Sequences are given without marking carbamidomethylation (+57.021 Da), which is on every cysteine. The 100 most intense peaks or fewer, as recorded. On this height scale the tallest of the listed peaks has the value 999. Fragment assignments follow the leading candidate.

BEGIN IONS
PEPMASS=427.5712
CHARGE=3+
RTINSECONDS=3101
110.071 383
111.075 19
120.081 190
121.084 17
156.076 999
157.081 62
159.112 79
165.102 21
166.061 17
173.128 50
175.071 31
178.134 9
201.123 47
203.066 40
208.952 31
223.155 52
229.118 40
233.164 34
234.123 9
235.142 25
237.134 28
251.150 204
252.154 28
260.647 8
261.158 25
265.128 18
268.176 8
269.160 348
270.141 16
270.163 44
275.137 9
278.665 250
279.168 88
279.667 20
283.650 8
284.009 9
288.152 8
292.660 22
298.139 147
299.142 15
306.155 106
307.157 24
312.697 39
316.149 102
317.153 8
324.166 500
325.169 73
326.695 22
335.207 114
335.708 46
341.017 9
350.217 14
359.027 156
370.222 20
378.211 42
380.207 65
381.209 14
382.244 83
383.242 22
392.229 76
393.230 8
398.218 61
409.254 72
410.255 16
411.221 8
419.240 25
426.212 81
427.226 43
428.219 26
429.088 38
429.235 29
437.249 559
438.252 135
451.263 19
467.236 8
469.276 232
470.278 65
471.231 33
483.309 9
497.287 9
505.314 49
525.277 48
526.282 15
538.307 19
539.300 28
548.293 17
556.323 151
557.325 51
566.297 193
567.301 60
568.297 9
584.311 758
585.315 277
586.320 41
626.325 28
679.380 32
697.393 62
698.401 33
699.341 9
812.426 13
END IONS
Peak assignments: 156.076 is y1 | 269.160 is y2 | 382.244 is y3 | 469.276 is y4 | 235.142 is y4^2 | 324.166 is b3 | 437.249 is b4 | 292.660 is b5^2 | 812.426 is b7 | 251.150 is y2-18 | 451.263 is y4-18 | 566.297 is y5-18 | 283.650 is y5-18^2 | 306.155 is b3-18 | 419.240 is b4-18 | 159.112 is a2 | 409.254 is a4 | 173.128 is SL-28 internal | 175.071 is DS-28 internal | 201.123 is SL internal | 203.066 is DS internal | 229.118 is ID internal | 233.164 is LF-28 internal | 237.134 is VH internal | 261.158 is LF internal | 298.139 is IDS-18 internal | 316.149 is IDS internal | 350.217 is VHL internal | 398.218 is HLF internal | 429.235 is IDSL internal | 497.287 is VHLF internal | 110.071 is Imm-H | 120.081 is Imm-F | 111.075 is Imm-H isotope | 121.084 is Imm-F isotope | 157.081 is y1 isotope | 252.154 is y2-18 isotope | 270.163 is y2 isotope | 299.142 is IDS-18 internal isotope | 307.157 is b3-18 isotope | 317.153 is IDS internal isotope | 325.169 is b3 isotope | 410.255 is a4 isotope | 438.252 is b4 isotope | 470.278 is y4 isotope | 567.301 is y5-18 isotope
Sequences that fit:
- SVHLFIDSLLH | 0.99
Mods: none; Chemical formula: C60H93N15O16; Error: -0.5 ppm; Matched intensity: 63%; Cleavages seen: 7 of 10; Organism: Homo sapiens

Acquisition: Species of origin: Homo sapiens. Fragmentation: HCD.